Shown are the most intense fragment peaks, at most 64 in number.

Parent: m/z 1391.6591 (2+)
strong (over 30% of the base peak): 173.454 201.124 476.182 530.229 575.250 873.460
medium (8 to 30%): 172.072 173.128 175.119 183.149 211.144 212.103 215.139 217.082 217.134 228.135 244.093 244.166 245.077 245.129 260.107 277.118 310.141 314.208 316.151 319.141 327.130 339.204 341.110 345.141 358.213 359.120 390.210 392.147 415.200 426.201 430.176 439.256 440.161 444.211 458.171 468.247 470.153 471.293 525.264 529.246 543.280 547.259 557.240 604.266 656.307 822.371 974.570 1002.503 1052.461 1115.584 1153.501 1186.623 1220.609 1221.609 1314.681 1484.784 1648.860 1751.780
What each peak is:
m/z 822.371: y7
m/z 1052.461: y9 +TE
m/z 1153.501: y10 +T
m/z 1751.780: y15
m/z 260.107: b3 +MGA
m/z 476.182: b5 +TD
m/z 575.250: b6 +V
m/z 458.171: b5-H2O
m/z 557.240: b6-H2O
m/z 656.307: b7-H2O
m/z 547.259: a6
First choice: MGATDVVPFLPIQEMTTEECNEISK (fairly high, 90%)
Intensity explained: 18% | Taxon: Fusobacterium nucleatum | Measured neutral mass: 2781.304 Da

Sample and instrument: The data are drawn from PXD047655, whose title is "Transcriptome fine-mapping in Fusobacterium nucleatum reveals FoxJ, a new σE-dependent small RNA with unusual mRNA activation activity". The sample was obtained from Fusobacterium nucleatum subsp. nucleatum ATCC 23726. The study maps transcript 5' and 3' ends in Fusobacterium nucleatum and characterises FoxJ, a sigma E-dependent small RNA. Proteomics compared cells overexpressing FoxJ from a plasmid with empty-plasmid controls, by analysis of an excised SDS gel band and by label-free total proteome analysis. Experimental condition: strain: ATCC 23726; material: cells; genome: NZ_CP028109.1. Proteins were subjected to digestion with trypsin. Data were collected with HCD fragmentation on Orbitrap Fusion.